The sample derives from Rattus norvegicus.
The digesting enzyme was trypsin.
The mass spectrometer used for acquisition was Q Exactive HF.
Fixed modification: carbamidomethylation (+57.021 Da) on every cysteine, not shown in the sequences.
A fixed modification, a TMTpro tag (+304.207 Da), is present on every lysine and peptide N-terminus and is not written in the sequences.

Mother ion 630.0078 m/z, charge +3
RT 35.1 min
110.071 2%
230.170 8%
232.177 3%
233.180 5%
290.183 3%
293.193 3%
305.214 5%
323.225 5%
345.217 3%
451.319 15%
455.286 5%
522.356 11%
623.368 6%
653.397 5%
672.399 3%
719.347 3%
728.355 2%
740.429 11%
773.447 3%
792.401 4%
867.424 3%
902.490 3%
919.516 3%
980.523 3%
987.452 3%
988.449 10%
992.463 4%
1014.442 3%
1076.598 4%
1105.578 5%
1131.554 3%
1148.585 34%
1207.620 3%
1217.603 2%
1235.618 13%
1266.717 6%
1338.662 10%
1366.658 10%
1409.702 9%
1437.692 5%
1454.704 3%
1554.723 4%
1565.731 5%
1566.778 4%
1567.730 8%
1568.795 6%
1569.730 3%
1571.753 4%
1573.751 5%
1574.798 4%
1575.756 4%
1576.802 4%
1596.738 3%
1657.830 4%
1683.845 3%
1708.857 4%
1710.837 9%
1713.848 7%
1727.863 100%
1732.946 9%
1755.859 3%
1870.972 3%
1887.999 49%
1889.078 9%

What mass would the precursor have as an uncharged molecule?
In daltons, 1887.002, from (m/z − 1.00728) × 3.

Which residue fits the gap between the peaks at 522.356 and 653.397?
Subtraction gives 131.041, which matches the residue mass of methionine (M) (131.040).

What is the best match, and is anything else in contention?
#1 LRDTENDSMAK (99%)

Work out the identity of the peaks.
451.319  y1
522.356  y2
653.397  y3
740.429  y4
345.217  b3++
919.516  b5
1148.585  b7
1235.618  b8
1366.658  b9
1437.692  b10
719.347  b10++
672.399  b3-NH3
773.447  b4-NH3
902.490  b5-NH3
1131.554  b7-NH3
1217.603  b8-H2O
1207.620  a8
1338.662  a9
1409.702  a10
1887.999  prec
305.214  tag ion